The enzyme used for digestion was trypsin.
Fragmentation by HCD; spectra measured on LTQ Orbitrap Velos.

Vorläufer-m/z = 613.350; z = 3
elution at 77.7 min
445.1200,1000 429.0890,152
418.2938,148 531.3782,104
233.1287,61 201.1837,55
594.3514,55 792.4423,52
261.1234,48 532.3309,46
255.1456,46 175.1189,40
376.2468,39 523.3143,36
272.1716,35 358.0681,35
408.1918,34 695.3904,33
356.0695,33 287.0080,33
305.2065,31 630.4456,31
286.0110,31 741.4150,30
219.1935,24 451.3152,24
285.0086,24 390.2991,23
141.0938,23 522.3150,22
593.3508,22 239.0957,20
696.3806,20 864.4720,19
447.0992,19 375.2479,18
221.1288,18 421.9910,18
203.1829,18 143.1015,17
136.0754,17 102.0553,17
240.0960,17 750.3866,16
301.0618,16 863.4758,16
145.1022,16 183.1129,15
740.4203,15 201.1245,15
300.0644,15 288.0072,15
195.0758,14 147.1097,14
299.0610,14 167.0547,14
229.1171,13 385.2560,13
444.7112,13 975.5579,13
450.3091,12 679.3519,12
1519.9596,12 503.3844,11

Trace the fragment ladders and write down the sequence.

The precursor, m/z 613.350 with charge state 3+, has neutral mass 1837.028 Da.

Reading the y ions from the C-terminus, with water plus a proton (19.018) as the start:
y1 175.1189: +156.1011 = R
y2 272.1716: +97.0527 = P
y3 385.2560: +113.0844 = L/I
y4 532.3309: +147.0749 = F
y5 695.3904: +163.0595 = Y
y6 792.4423: +97.0519 = P
y7 863.4758: +71.0335 = A
Whole peptide (MH+) minus the last y ion: 974.56 = a gap, left open

The b ladder begins at 1.007 (a proton) and is read from the N-terminus:
b1 418.2938: +417.2865 = L/I with the terminal +304.21
b2 531.3782: +113.0844 = L/I
b3 630.4456: +99.0674 = V
b(n) 975.5579: +345.1123 = a gap, left open

The steps fix [+304.2054]-LLV[345.1123 Da]APYFLPR, where a mass stands for residues that they leave open. Any L could be I.

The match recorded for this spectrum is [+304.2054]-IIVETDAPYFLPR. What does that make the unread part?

- ETD: calculated 345.117, observed 345.1123
Peptide mass: 1837.029 Da (calculated).

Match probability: 99%
Identified fragments: 418.2938 is b1; 531.3782 is b2; 792.4423 is y6; 532.3309 is y4; 255.1456 is y2-NH3; 175.1189 is y1; 272.1716 is y2; 408.1918 is int PYF; 695.3904 is y5; 630.4456 is b3; 390.2991 is a1; 136.0754 is Y immonium; 102.0553 is E immonium; 863.4758 is y7; 385.2560 is y3; 975.5579 is b6; 503.3844 is a2